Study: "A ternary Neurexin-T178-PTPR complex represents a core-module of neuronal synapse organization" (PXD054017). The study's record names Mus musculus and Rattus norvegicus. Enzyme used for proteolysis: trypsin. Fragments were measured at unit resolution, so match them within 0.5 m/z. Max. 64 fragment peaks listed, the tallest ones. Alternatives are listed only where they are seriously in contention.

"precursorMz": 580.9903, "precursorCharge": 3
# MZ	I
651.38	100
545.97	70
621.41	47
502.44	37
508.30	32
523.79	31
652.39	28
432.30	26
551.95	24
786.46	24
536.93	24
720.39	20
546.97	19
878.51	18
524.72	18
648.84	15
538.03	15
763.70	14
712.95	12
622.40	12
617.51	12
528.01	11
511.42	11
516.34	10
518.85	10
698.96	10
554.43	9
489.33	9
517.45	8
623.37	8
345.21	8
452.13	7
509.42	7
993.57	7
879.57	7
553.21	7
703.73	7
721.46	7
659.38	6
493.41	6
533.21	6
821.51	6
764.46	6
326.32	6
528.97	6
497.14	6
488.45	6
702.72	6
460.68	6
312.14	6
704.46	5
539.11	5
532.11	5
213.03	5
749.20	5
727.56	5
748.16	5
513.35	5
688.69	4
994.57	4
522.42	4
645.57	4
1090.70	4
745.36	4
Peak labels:
| m/z | ion |
|---|---|
| 345.21 | y3 +GLR |
| 508.30 | y4 +Y |
| 621.41 | y5 +L |
| 821.51 | y7 +TV |
| 878.51 | y8 +G |
| 993.57 | y9 +D |
| 1090.70 | y10 +P |
| 545.97 | y10++ |
| 651.38 | b5 |
| 326.32 | b5++ |
| 432.30 | b7++ +PD |
| 511.42 | b9++ +GT |
| 617.51 | b11++ +VL |
| 698.96 | b12++ +Y |
| 727.56 | b13++ +G |
| 536.93 | y10-H2O++ |
| 502.44 | b9-H2O++ |
| 551.95 | b10-H2O++ |
| 720.39 | y6 or a6 |
| 509.42 | y4 isotope |
| 622.40 | y5 isotope |
| 652.39 | b5 isotope |
| 879.57 | y8 isotope |
| 994.57 | y9 isotope |
Possible sequences:
1. MIRLHPDGTVLYGLR (confidence 99%)
PTMs: none | Chemical formula: C78H129N23O20S | Theoretical neutral mass: 1739.9505 Da | Precursor mass error: -0.8 ppm | Intensity explained: 60% | Observed mass: 1739.949 Da | Order not fixed by the main ion series: M1-H5, L14-R15